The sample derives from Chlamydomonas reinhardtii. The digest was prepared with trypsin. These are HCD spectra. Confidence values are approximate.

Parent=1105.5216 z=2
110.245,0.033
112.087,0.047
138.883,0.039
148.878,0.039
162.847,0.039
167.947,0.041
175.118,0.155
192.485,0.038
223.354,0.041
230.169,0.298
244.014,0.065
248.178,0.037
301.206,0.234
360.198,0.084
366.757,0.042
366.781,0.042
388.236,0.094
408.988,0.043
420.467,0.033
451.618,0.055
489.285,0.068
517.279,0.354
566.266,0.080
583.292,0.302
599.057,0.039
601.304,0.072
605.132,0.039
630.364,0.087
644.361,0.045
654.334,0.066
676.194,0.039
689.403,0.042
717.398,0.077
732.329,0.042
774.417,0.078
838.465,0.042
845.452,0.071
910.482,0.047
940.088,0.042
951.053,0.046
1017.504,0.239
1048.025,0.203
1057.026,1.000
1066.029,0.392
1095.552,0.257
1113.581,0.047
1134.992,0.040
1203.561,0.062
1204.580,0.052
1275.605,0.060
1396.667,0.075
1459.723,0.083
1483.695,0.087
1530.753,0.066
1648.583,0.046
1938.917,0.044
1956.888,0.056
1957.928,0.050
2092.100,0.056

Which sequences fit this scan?
(+229.16)-ASELSGAGDGEALAAPGS(+79.97)AGGR - confident

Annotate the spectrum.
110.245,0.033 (?)
112.087,0.047 (immonium R-NH3)
138.883,0.039 (?)
148.878,0.039 (?)
162.847,0.039 (?)
167.947,0.041 (?)
175.118,0.155 (y1)
192.485,0.038 (?)
223.354,0.041 (?)
230.169,0.298 (intact tag)
244.014,0.065 (?)
248.178,0.037 (?)
301.206,0.234 (b1)
360.198,0.084 (y4)
366.757,0.042 (?)
366.781,0.042 (?)
388.236,0.094 (b2)
408.988,0.043 (?)
420.467,0.033 (?)
451.618,0.055 (?)
489.285,0.068 (a3)
517.279,0.354 (b3)
566.266,0.080 (?)
583.292,0.302 (y7-H3PO4)
599.057,0.039 (?)
601.304,0.072 (?)
605.132,0.039 (?)
630.364,0.087 (b4)
644.361,0.045 (?)
654.334,0.066 (y8-H3PO4)
676.194,0.039 (?)
689.403,0.042 (a5)
717.398,0.077 (b5)
732.329,0.042 (?)
774.417,0.078 (b6)
838.465,0.042 (?)
845.452,0.071 (b7)
910.482,0.047 (?)
940.088,0.042 (?)
951.053,0.046 (?)
1017.504,0.239 (b9)
1048.025,0.203 (?)
1057.026,1.000 (?)
1066.029,0.392 (?)
1095.552,0.257 (y13-H3PO4)
1113.581,0.047 (?)
1134.992,0.040 (?)
1203.561,0.062 (b11)
1204.580,0.052 (?)
1275.605,0.060 (?)
1396.667,0.075 (?)
1459.723,0.083 (?)
1483.695,0.087 (?)
1530.753,0.066 (?)
1648.583,0.046 (?)
1938.917,0.044 (?)
1956.888,0.056 (?)
1957.928,0.050 (?)
2092.100,0.056 (?)

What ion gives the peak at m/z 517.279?
For m/z 517.279, the assignment is b3: the first 3 residues (ASE), charge 1+.

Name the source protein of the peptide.
Uncharacterized protein (CHLRE_01g034500v5, A0A2K3E742), residues 878 to 899.

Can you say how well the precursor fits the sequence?
Error in ppm: +3.2 (calculated m/z 1105.5180).